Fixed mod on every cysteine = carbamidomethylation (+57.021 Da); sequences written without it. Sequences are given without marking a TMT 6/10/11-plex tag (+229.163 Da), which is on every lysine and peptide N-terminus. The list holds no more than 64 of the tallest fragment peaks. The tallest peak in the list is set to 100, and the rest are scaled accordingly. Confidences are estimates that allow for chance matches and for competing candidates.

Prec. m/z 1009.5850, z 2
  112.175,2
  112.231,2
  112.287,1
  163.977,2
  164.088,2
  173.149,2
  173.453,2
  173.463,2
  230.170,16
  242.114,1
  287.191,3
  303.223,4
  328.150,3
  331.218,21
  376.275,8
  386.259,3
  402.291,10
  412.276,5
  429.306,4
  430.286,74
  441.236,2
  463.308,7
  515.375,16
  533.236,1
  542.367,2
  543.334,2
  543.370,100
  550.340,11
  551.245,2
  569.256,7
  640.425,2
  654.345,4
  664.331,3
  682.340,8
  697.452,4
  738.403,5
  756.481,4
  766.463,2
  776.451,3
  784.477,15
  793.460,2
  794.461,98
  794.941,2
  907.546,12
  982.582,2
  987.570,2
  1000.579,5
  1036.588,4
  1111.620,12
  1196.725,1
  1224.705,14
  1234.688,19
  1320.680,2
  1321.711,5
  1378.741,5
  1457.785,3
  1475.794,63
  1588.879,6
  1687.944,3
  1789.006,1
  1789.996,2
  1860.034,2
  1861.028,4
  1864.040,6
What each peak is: 543.370: b3+, 794.461: y5+, 430.286: b2+, 1475.794: y12+, 331.218: b1+, 1234.688: y9+, 515.375: a3+, 230.170: cleaved tag, 784.477: b6+, 1224.705: b10+, 907.546: y6+, 1111.620: b9+, 550.340: y3+, 402.291: a2+, 376.275: y1+, 463.308: y2+, 569.256: int. PGSPTE, 1588.879: y13+, 1000.579: prec-H2O++, 1378.741: y11+, 738.403: y12++, 1321.711: y10+, 412.276: b2-H2O+, 756.481: a6+, 303.223: a1+, 1036.588: y7+, 1457.785: y12-H2O+, 328.150: int. PTE, 1687.944: y14+, 776.451: y5-H2O+, 441.236: int. PTEI, 766.463: b6-H2O+, 794.941: y13++, 640.425: b4+, 982.582: b8+, 242.114: int. PGS
Ranking:
1. TVIPGSPTEIPFSSK (99%)
Calculated mass: 2017.1501 Da
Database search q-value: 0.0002
Organism: Homo sapiens
Measured neutral mass: 2017.155 Da

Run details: The sample originates from Homo sapiens. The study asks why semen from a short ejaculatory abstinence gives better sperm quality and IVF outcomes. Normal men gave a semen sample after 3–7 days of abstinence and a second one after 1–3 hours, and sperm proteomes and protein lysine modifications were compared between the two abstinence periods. Conditions of this sample: material: sperm from semen; clinical group: normal. Digestion of the proteins employed trypsin. Instrument: Orbitrap Fusion (fragmentation by HCD).